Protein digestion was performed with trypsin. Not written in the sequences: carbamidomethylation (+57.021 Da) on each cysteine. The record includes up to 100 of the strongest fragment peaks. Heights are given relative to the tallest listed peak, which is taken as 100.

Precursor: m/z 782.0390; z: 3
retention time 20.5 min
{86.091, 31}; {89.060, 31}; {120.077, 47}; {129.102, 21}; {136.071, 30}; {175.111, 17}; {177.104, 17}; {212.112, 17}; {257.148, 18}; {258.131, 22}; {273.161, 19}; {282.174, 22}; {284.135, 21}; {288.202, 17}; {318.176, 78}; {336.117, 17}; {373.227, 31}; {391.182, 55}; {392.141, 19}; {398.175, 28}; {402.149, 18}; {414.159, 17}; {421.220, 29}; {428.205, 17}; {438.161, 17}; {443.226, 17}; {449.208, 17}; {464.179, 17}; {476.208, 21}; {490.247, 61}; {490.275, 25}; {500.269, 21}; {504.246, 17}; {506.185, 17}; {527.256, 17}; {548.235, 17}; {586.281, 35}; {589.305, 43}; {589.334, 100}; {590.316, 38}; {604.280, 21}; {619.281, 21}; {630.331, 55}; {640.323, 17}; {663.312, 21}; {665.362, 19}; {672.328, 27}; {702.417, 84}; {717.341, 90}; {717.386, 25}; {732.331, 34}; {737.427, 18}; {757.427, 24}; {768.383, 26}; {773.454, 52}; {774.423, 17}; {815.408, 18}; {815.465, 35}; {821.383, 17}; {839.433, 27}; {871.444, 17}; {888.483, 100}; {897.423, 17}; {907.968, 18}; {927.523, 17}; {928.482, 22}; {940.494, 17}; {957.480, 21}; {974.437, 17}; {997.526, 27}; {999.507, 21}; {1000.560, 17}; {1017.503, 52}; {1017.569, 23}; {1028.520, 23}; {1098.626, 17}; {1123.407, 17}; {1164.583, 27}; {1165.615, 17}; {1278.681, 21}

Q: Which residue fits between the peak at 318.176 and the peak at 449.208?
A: Difference 131.032, in line with methionine (M) (residue mass 131.040).

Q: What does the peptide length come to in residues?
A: 20 residues long.

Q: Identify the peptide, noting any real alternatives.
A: VAFMPWNGYNFEDAIVVSER, probability 99%

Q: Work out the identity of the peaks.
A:
391.182: y3+ +SER
490.275: y4+ +V
589.334: y5+ +V
702.417: y6+ +I
773.454: y7+ +A
888.483: y8+ +D
1017.503: y9+ +E
1164.583: y10+ +F
1278.681: y11+ +N
318.176: b3+ +VAF
449.208: b4+ +M
732.331: b6+ +PW
871.444: y8-NH3+
999.507: y9-H2O+
500.269: y9-H2O++
421.220: a4+
392.141: internal FED
506.185: internal NFED

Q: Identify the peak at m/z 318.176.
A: The ion b3+ gives the peak at m/z 318.176; it corresponds to the first 3 residues (VAF), charge 1+.

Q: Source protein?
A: Bifunctional DNA-directed RNA polymerase subunit beta-beta' (rpoBC, Q9ZK23, Helicobacter pylori), residues 812 to 831.

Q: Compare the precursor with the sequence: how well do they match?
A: The expected m/z is 782.0404, making the error -1.8 ppm.